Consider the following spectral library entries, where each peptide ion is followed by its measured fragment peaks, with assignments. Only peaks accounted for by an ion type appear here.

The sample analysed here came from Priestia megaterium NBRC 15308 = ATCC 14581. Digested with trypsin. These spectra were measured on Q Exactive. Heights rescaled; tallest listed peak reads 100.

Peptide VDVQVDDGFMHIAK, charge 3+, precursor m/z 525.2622
110.072:31 = imm(H)
120.081:72 = imm(F)
129.102:100 = y1-H2O
130.086:48 = y1-NH3
147.113:63 = y1
187.108:93 = a2
200.139:24 = y2-H2O
215.103:64 = b2
218.150:26 = y2
331.233:17 = y3
382.190:18 = internal MHI
468.295:27 = y4
599.331:19 = y5
803.428:19 = y7
1033.476:21 = y9
Probability: 99%